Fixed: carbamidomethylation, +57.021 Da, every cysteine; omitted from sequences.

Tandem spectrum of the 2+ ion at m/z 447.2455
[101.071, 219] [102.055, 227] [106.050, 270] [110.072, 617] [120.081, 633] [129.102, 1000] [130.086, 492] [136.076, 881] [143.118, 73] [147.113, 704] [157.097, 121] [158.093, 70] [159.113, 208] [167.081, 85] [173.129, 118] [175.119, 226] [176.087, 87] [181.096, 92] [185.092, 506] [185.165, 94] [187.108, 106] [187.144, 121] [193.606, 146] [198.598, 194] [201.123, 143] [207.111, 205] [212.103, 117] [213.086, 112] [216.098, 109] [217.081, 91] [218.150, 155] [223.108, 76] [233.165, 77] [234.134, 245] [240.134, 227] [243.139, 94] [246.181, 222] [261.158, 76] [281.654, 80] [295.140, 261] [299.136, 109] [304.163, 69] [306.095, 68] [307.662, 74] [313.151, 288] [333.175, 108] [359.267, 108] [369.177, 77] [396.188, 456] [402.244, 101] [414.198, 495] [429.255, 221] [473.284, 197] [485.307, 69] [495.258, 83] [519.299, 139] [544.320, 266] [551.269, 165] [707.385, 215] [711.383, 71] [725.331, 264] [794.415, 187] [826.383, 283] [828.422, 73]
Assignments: 175.119: y1 +R | 402.244: y4 +GAV | 473.284: y5 +A | 544.320: y6 +A | 707.385: y7 +Y | 794.415: y8 +S | 187.108: b2 +VS | 158.093: y1-17 | 159.113: a2 | 136.076: immonium Y
Matches:
#1 VSYAAGAVR [95%]
PTMs: none
Molecular formula: C39H64N12O12
Calculated monoisotopic mass: 892.4767 Da
Precursor error: -0.2 ppm
Bonds covered: 6 of 8
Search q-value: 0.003
Measured neutral mass: 892.476 Da
Termini: one end was not made by the enzyme
Order taken from the database: G6-V8

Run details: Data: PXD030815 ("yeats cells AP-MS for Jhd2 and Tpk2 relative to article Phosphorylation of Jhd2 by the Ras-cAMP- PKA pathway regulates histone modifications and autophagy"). Sample origin: Saccharomyces cerevisiae. Cleavage enzyme: trypsin. Precursors were fragmented using HCD; instrument: Q Exactive HF.